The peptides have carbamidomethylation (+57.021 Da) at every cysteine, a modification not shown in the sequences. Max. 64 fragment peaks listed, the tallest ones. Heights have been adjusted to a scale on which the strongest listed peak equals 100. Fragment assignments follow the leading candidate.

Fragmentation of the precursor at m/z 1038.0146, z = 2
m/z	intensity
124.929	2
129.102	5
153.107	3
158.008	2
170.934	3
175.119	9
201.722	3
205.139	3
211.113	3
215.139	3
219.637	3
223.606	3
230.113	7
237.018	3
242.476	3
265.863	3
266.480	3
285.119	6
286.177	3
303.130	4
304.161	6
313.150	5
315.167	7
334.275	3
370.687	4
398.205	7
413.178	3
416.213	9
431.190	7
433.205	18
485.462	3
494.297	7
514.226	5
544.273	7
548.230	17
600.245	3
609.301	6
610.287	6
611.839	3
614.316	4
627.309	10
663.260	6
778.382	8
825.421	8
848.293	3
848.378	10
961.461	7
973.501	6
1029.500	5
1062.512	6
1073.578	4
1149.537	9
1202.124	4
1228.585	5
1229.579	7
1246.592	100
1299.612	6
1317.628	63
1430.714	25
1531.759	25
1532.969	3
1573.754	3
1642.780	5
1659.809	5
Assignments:
| m/z | ion |
|---|---|
| 175.119 | y(1) |
| 215.139 | TI internal |
| 230.113 | TQ internal |
| 285.119 | SNT-H2O internal |
| 286.177 | TIA internal |
| 303.130 | SNT internal |
| 304.161 | y(2) |
| 315.167 | b(3) |
| 398.205 | b(4)-H2O |
| 416.213 | b(4) |
| 431.190 | SNTQ internal |
| 433.205 | y(3) |
| 544.273 | b(5) |
| 548.230 | y(4) |
| 627.309 | b(6)-H2O |
| 663.260 | y(5) |
| 848.378 | y(7) |
| 961.461 | y(8) |
| 1029.500 | precursor-NH3^2+ |
| 1062.512 | y(9) |
| 1149.537 | y(10) |
| 1228.585 | y(11)-H2O |
| 1229.579 | y(11)-NH3 |
| 1246.592 | y(11) |
| 1299.612 | y(12)-H2O |
| 1317.628 | y(12) |
| 1430.714 | y(13) |
| 1531.759 | y(14) |
| 1642.780 | y(15)-NH3 |
| 1659.809 | y(15) |
Plausible peptides: {"ISNTQTIAPSTLGKDDEER": "firm"}
Formula: C85H143N25O35; Calculated mass: 2074.0178 Da; Backbone bonds with an ion: 15 of 18; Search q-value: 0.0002; Observed mass: 2074.015 Da; Order not shown by the fragments: I1-N3, G13-K14

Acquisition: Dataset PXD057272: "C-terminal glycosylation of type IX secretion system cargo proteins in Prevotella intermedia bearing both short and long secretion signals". The sample is from Prevotella intermedia ATCC 25611 = DSM 20706. Experimental condition: strain: ATCC 25611; medium: brain-heart infusion and tryptic soy broth with hemin, vitamin K and cysteine; time: 24 h growth. Digested with trypsin. Spectra were acquired on Orbitrap Fusion Lumos.